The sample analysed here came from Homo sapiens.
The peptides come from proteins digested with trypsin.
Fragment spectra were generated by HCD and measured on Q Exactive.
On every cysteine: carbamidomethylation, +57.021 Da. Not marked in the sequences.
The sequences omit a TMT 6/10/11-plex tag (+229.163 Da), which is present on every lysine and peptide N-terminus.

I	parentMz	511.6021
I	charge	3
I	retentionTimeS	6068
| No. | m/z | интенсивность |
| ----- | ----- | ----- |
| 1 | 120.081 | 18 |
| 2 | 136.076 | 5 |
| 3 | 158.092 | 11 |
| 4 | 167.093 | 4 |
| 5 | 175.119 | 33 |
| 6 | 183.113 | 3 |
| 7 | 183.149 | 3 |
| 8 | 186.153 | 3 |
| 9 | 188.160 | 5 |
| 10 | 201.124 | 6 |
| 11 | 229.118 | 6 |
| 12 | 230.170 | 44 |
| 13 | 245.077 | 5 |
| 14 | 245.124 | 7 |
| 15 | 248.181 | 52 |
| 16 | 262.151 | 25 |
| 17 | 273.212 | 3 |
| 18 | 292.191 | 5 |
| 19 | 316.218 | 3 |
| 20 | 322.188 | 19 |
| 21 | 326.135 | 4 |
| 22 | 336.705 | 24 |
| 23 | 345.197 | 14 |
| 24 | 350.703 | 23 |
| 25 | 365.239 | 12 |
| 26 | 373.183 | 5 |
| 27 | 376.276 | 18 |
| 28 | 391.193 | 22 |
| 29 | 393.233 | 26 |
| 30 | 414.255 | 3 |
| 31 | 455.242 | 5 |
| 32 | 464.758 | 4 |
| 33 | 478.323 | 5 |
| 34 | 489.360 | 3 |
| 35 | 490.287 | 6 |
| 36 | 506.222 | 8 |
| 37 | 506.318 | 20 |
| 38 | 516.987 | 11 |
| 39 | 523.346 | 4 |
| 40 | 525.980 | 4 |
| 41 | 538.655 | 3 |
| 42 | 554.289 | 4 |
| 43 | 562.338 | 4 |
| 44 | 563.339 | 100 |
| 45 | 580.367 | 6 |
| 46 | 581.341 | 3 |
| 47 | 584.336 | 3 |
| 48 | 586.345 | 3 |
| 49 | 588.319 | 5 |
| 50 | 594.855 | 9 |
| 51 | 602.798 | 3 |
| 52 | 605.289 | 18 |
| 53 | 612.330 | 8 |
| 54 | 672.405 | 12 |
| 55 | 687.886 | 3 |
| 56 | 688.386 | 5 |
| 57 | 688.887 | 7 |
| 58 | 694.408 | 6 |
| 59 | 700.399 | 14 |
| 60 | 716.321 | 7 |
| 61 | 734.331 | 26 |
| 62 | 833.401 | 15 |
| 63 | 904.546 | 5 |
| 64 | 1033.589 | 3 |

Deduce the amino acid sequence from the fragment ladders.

Precursor: m/z 511.6021; charge: 3+; neutral mass: 1531.784 Da.

The y series goes from the C-terminus, and its starting value is water plus a proton (19.018):
y1 175.119: +156.101 = R
y2 262.151: +87.032 = S
y3 391.193: +129.042 = E
y4 506.222: +115.029 = D
y5 605.289: +99.067 = V
y6 734.331: +129.042 = E
y7 833.401: +99.070 = V
Gap from the last y ion to MH+: 699.39 = a gap, not read here

We read the b series from the N-terminus, starting from a proton (1.007):
b1 393.233: +392.226 = Y with the terminal +229.16
b2 506.318: +113.085 = L/I
b3 563.339: +57.021 = G
b4 700.399: +137.060 = H

The matching sequence is YLGHVEVDESR, which has a calculated mass of 1531.783 Da. The mass differences alone cannot distinguish L from I.

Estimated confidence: confident
Ion assignments:
imm(Y): 136.076
y1-NH3: 158.092
y1: 175.119
internal-VE-CO: 201.124
internal-VE: 229.118
whole tag: 230.170
internal-DE: 245.077
y2-NH3: 245.124
y2: 262.151
b4++: 350.703
a1: 365.239
y3-H2O: 373.183
y3: 391.193
b1: 393.233
b6++: 464.758
a2: 478.323
y4: 506.222
b2: 506.318
b3: 563.339
y5: 605.289
a4: 672.405
b4: 700.399
y6-H2O: 716.321
y6: 734.331
y7: 833.401